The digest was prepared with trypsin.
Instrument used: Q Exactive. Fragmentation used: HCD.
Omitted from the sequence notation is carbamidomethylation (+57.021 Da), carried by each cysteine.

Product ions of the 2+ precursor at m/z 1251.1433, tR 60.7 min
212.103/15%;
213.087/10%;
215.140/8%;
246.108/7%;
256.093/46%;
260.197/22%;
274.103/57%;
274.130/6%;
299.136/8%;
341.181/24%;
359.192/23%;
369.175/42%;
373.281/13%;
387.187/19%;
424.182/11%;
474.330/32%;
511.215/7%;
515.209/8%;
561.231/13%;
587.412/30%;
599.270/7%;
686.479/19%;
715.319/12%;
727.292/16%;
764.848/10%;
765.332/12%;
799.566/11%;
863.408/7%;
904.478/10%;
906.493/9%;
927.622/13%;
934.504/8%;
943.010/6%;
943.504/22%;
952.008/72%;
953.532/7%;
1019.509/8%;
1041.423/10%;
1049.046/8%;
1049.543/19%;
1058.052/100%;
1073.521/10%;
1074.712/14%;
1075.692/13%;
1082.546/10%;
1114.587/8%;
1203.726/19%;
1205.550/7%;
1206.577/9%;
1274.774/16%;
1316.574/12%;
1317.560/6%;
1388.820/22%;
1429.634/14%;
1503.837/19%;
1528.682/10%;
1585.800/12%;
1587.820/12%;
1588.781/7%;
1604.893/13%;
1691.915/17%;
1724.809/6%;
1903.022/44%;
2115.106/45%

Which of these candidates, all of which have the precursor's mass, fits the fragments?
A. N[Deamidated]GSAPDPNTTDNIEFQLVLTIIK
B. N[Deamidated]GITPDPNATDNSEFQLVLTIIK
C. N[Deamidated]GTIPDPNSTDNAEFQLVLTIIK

Best fit: C

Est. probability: 95%
Interpreted peaks:
m/z 212.103: int PN
m/z 213.087: int PD
m/z 215.140: int TI
m/z 246.108: a3
m/z 256.093: b3-H2O
m/z 260.197: y2
m/z 274.103: b3
m/z 299.136: int PNS
m/z 359.192: a4
m/z 369.175: b4-H2O
m/z 373.281: y3
m/z 387.187: b4
m/z 424.182: int PDPN
m/z 474.330: y4
m/z 511.215: int PDPNS
m/z 515.209: int PNSTD
m/z 587.412: y5
m/z 599.270: b6
m/z 686.479: y6
m/z 799.566: y7
m/z 927.622: y8
m/z 943.010: y17-H2O^2
m/z 943.504: y17-NH3^2
m/z 952.008: y17^2
m/z 1049.046: y19-H2O^2
m/z 1049.543: y19-NH3^2
m/z 1058.052: y19^2
m/z 1074.712: y9
m/z 1114.587: y20^2
m/z 1203.726: y10
m/z 1274.774: y11
m/z 1388.820: y12
m/z 1503.837: y13
m/z 1604.893: y14
m/z 1691.915: y15
m/z 1903.022: y17
m/z 2115.106: y19